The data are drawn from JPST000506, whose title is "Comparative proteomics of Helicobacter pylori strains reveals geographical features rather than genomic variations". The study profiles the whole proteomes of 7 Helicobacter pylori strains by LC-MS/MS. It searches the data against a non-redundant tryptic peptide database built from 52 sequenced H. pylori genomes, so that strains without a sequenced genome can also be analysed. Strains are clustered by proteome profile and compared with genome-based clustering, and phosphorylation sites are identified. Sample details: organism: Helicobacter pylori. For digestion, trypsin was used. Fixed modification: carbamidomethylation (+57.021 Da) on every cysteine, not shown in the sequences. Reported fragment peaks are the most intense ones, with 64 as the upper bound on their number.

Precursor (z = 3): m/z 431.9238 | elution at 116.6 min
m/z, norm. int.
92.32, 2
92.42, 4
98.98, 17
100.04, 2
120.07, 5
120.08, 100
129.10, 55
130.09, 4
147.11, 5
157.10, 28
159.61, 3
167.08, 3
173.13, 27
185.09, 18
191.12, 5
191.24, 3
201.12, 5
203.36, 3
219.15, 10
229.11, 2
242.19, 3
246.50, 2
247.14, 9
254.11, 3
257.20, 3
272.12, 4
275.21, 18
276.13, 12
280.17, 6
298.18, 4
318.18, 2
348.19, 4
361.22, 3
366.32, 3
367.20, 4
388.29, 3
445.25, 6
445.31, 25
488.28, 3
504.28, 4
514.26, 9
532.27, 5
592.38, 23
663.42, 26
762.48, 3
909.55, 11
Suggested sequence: SPSIFVAFGLKK [0.99]
Calculated monoisotopic mass: 1292.7493 Da
Precursor mass error: +0.2 ppm
Intensity explained: 88%
Bond coverage: 10 of 11
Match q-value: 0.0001
Precursor neutral mass: 1292.750 Da
Fragment matches:
ion	m/z
imm. F	120.08
y1-H2O	129.10
a2	157.10
int SI-CO	173.13
y6	663.42
y4	445.31
y5	592.38
y2	275.21
b2	185.09
int AFG	276.13
y8	909.55
int FV-CO	219.15
int FV	247.14
b5-H2O	514.26
int PSI-H2O	280.17
y1	147.11
int SI	201.12
b5	532.27
a5	504.28
b3	272.12
y1-NH3	130.09
b4-H2O	367.20
int PSI	298.18
int SIF	348.19
b3-H2O	254.11
y7	762.48
y2-H2O	257.20
b2-H2O	167.08
int LK	242.19
y3	388.29
int FVA	318.18